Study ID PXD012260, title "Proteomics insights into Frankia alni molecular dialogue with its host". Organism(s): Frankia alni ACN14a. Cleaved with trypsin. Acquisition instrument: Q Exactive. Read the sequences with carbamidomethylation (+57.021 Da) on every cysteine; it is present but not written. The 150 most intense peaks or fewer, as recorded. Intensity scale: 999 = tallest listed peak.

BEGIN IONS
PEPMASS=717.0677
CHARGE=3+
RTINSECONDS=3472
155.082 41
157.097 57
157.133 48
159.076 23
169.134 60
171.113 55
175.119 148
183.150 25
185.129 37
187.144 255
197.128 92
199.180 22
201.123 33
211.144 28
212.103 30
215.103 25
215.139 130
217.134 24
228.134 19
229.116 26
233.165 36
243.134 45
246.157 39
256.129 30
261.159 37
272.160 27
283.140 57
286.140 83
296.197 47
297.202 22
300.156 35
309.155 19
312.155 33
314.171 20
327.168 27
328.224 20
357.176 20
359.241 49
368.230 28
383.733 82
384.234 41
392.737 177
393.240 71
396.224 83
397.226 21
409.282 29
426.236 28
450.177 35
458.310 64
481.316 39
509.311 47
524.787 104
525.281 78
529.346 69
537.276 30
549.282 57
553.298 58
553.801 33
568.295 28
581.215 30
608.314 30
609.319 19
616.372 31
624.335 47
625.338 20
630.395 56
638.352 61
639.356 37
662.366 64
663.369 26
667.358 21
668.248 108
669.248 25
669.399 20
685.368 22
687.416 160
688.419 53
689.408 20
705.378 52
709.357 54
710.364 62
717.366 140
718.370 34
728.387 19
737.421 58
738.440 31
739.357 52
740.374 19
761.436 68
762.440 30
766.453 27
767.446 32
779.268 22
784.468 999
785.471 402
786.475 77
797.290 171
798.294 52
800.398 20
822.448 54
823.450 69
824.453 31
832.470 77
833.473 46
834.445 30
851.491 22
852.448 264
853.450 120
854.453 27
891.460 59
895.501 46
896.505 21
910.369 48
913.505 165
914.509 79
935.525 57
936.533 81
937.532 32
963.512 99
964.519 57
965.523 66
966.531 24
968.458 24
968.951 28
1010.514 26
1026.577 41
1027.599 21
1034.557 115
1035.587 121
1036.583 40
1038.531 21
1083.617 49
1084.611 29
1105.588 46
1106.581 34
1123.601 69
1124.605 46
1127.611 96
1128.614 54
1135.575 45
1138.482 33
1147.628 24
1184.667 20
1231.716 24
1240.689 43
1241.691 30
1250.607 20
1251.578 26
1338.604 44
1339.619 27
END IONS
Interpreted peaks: 175.119 is y1, 246.157 is y2, 359.241 is y3, 458.310 is y4, 529.346 is y5, 630.395 is y6, 687.416 is y7, 784.468 is y8, 392.737 is y8 2+, 913.505 is y9, 1083.617 is y11, 1184.667 is y12, 211.144 is b2, 396.224 is b4, 509.311 is b5, 638.352 is b6, 737.421 is b7, 852.448 is b8, 965.523 is b9, 1123.601 is b11, 669.399 is y7-H2O, 766.453 is y8-H2O, 767.446 is y8-NH3, 383.733 is y8-H2O 2+, 895.501 is y9-H2O, 834.445 is b8-H2O, 1105.588 is b11-H2O, 183.150 is a2, 368.230 is a4, 481.316 is a5, 824.453 is a8, 937.532 is a9, 155.082 is internal PG, 157.133 is internal AI-CO, 159.076 is internal TG, 171.113 is internal GL, 185.129 is internal AI, 187.144 is internal IT-CO, 197.128 is internal IT-H2O, 201.123 is internal EV-CO, 212.103 is internal PN, 215.103 is internal VD, 215.139 is internal IT, 229.116 is internal EV, 243.134 is internal IE, 256.129 is internal PGT, 272.160 is internal ITG, 283.140 is internal PNA, 300.156 is internal GLE, 314.171 is internal AIE, 327.168 is internal PGTA, 426.236 is internal PGTAV, 624.335 is internal PNAIEV, 384.234 is y8-H2O 2+ iso1, 393.240 is y8 2+ iso1, 397.226 is b4 iso1, 625.338 is internal PNAIEV iso1, 639.356 is b6 iso1, 688.419 is y7 iso1, 785.471 is y8 iso1, 786.475 is y8 iso2, 853.450 is b8 iso1, 854.453 is b8 iso2, 896.505 is y9-H2O iso1, 914.509 is y9 iso1, 966.531 is b9 iso1, 1084.611 is y11 iso1, 1124.605 is b11 iso1
Putative peptide: LPNAIEVDITGLEPGTAVLAR, 99%
Elemental formula: C95H161N25O31; Calculated mass: 2148.1790 Da; Cleavages seen: 18 of 20; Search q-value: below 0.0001; Precursor neutral mass: 2148.181 Da